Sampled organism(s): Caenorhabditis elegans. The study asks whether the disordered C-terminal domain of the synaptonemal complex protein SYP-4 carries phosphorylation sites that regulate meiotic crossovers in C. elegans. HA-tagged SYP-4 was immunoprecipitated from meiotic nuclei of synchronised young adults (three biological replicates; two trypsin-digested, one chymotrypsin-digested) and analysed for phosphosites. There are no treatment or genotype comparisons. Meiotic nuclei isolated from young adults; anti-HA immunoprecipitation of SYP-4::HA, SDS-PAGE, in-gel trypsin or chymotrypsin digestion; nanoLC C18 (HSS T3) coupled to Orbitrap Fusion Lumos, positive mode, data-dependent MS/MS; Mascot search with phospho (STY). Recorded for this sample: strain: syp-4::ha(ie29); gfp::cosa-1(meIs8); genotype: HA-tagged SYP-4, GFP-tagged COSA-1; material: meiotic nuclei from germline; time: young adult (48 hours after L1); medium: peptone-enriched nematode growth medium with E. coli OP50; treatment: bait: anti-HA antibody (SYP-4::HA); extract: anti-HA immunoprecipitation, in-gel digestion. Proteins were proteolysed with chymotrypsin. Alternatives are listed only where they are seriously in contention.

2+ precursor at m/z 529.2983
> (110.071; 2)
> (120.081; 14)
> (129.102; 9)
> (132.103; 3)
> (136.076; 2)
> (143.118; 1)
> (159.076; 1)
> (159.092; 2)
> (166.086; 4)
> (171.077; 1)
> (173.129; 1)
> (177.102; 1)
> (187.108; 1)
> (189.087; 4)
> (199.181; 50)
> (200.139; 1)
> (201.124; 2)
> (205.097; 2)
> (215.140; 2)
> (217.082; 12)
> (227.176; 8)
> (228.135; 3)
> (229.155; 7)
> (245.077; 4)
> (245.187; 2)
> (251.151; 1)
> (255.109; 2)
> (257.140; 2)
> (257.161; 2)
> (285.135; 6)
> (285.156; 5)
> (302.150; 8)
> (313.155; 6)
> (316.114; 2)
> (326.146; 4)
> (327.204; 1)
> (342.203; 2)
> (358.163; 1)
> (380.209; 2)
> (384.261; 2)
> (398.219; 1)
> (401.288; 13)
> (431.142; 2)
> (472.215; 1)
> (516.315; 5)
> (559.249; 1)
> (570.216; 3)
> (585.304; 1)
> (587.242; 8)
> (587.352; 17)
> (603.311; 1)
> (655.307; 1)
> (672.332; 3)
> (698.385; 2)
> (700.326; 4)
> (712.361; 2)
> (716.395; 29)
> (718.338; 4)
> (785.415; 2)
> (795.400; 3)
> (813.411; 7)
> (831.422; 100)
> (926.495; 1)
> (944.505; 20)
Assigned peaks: 132.103 y1 +L; 245.187 y2 +I; 401.288 y3 +R; 516.315 y4 +D; 587.352 y5 +A; 716.395 y6 +E; 831.422 y7 +D; 944.505 y8 +I; 227.176 b2 +II; 342.203 b3 +D; 813.411 b7; 926.495 b8 +I; 384.261 y3-NH3; 698.385 y6-H2O; 795.400 b7-H2O; 199.181 a2; 785.415 a7; 217.082 int DE-CO; 245.077 int DE; 316.114 int DEA; 358.163 int IDE; 431.142 int DEAD; 472.215 int EADR
What it could be:
1. IIDEADRIL [0.99]
Modifications: none | Chemical formula: C46H80N12O16 | Error: +0.5 ppm | Share of listed intensity explained: 69% | From protein: ATP-dependent RNA helicase (B0511.6, O61815) | Position in protein: 220-228 | Neutral mass: 1056.582 Da